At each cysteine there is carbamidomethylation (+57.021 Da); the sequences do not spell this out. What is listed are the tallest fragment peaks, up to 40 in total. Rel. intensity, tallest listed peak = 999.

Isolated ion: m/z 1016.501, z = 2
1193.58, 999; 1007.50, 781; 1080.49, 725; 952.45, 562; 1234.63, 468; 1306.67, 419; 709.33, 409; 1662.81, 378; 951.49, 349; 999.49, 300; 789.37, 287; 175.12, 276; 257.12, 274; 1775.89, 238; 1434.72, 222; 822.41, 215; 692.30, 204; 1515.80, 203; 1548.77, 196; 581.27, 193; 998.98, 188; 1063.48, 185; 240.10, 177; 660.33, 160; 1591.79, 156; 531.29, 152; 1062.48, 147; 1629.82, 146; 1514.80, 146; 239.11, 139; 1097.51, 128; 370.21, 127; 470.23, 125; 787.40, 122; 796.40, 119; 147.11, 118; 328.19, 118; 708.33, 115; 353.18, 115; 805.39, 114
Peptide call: QQINNQIIQYEENLER, good
Modifications: none
Molecular formula: C86H138N26O31
Monoisotopic mass: 2031.0021 Da
Cleavages seen: 11 of 15
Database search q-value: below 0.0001
Marked peaks:
- 175.12: y1
- 531.29: y4
- 660.33: y5
- 789.37: y6
- 1080.49: y8
- 1193.58: y9
- 1306.67: y10
- 1434.72: y11
- 1548.77: y12
- 1662.81: y13
- 1775.89: y14
- 257.12: b2
- 370.21: b3
- 1062.48: y8-H2O
- 1063.48: y8-NH3
- 239.11: b2-H2O
- 240.10: b2-NH3
- 353.18: b3-NH3
- 581.27: b5-NH3
- 709.33: b6-NH3
- 822.41: b7-NH3
- 1007.50: prec-H2O^2+
- 470.23: internal QINN

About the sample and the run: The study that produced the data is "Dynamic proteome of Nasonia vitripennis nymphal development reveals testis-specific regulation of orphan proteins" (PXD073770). Sample organism: Nasonia vitripennis. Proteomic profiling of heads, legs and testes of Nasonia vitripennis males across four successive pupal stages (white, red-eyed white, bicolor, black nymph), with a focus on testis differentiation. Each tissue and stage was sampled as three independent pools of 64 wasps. Proteins were cut into peptides with trypsin. Instrument used: Q Exactive HF.